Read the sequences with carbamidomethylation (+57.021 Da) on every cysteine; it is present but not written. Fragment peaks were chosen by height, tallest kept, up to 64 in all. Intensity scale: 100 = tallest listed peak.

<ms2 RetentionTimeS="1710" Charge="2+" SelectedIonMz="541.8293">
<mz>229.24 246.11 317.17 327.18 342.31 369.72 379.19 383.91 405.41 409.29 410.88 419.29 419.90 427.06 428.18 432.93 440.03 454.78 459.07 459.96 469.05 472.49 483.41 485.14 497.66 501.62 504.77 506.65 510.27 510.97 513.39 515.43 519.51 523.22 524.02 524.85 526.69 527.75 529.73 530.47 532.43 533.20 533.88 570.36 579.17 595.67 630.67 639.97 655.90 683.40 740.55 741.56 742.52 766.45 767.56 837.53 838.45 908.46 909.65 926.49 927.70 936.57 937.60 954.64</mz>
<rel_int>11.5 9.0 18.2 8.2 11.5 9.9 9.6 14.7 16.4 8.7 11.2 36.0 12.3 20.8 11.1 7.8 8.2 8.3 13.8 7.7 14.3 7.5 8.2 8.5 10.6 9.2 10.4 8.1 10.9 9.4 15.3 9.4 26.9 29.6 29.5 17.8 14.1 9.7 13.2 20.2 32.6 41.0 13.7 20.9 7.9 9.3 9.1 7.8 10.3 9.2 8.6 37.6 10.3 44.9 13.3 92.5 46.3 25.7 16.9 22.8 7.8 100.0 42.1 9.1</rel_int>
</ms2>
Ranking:
1. RWGLGPVAVK [99%]
Modifications: none
Calculated monoisotopic mass: 1081.6396 Da
Mass error: +4.1 ppm
Intensity explained: 45%
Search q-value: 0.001
Source protein: Centromere/microtubule binding protein cbf5, putative (Tb10.100.0060, Q38CM1)
Residues: 359-368
Taxon: Trypanosoma brucei
Order not fixed by the main ion series: L4-V7
Marked peaks: 246.11 -> y2 | 317.17 -> y3 | 342.31 -> y7^2 | 419.29 -> b8^2 | 513.39 -> y5 or b4 | 533.20 -> prec-H2O^2 | 570.36 -> y6 or b5 | 683.40 -> y7 | 740.55 -> y8 | 766.45 -> b7 | 767.56 -> b7 isotope | 837.53 -> b8 | 838.45 -> b8 isotope | 926.49 -> y9 | 936.57 -> b9 | 937.60 -> b9 isotope

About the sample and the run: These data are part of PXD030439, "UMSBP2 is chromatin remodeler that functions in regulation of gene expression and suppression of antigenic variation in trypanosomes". Taxonomy: Trypanosoma brucei. The study examines whether the Trypanosoma brucei zinc-finger protein UMSBP2 acts as a chromatin remodeler. Proteins binding UMSBP2 were captured from cell lysate on an affinity column carrying UMSBP2, eluted with high salt, separated by SDS-PAGE, and gel bands were identified by LC-MS/MS. Digestion was done with trypsin. Fragment spectra were generated by CID and measured on LTQ Orbitrap. Fragment m/z values are accurate only to about 0.5.